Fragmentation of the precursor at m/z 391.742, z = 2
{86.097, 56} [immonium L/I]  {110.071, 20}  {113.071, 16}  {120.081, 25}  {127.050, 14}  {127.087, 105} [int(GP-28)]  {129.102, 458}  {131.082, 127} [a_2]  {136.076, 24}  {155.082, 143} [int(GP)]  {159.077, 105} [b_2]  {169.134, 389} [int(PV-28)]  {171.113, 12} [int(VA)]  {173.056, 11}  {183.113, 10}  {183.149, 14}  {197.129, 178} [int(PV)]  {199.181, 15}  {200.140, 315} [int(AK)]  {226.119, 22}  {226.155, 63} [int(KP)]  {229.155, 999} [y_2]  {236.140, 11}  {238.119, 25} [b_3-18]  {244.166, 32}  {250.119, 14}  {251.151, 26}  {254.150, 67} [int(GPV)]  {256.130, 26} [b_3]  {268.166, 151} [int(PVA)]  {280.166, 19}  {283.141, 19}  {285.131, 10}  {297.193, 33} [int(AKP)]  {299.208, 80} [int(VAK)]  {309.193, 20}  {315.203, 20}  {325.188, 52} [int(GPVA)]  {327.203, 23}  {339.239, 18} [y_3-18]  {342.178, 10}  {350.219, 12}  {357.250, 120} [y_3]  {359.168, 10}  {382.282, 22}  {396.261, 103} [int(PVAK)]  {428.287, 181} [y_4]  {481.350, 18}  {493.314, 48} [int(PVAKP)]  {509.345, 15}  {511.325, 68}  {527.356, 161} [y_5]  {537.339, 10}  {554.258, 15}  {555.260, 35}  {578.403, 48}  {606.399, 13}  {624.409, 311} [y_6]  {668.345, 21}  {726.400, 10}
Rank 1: TGPVAKPL, high
Modifications: none | Formula: C36H63N9O10 | Explained intensity: 77% | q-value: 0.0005 | Species: Caenorhabditis elegans | Observed mass: 781.469 Da | Termini: one end was not made by the enzyme

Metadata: The sample was obtained from Caenorhabditis elegans. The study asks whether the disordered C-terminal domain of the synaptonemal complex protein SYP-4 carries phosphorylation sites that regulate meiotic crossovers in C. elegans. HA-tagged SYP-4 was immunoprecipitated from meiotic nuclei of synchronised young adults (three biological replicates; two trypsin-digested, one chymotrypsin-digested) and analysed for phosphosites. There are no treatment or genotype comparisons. The digestion used chymotrypsin.